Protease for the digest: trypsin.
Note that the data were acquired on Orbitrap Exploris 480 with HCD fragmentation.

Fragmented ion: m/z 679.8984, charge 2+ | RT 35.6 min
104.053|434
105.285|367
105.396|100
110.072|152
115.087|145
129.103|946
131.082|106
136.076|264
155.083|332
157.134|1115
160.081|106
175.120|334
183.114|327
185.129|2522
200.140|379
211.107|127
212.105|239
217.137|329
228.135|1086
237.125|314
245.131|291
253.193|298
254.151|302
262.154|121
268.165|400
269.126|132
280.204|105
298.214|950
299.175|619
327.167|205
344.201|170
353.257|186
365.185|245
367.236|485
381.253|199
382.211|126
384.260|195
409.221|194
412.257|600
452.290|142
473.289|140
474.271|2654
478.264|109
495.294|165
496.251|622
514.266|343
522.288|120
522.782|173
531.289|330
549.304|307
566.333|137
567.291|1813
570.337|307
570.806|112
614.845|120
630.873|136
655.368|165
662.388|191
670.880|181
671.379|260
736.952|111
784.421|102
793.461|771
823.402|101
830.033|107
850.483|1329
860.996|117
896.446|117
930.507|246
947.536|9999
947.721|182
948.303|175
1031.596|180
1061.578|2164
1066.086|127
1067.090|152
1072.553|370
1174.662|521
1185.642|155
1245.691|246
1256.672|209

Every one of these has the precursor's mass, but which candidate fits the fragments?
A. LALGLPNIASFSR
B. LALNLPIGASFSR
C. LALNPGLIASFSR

It is C, LALNPGLIASFSR. b and y ions matched to peaks: 11 for A, 14 for B and 17 for C.

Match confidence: confident, 99%
Peak annotations:
y9: 947.536
y9^2: 474.271
b2: 185.129
y10: 1061.578
y5: 567.291
y8: 850.483
a2: 157.134
int LN: 228.135
b3: 298.214
y7: 793.461
y4: 496.251
int ALN: 299.175
b4: 412.257
y11: 1174.662
int PGL: 268.165
int LN-CO: 200.140
y1: 175.120
int PG: 155.083
y10^2: 531.289
b6-NH3: 549.304
precursor-NH3^2: 671.379
y12: 1245.691
y9-NH3: 930.507
int NP: 212.105
int PGLI: 381.253
a4: 384.260
y3: 409.221
b7-NH3: 662.388
y10-NH3^2: 522.782
int PGLIA: 452.290
b6: 566.333
int NPG: 269.126
int LNPG: 382.211
y2: 262.154
y10-H2O^2: 522.288
y12-NH3^2: 614.845
b3-H2O: 280.204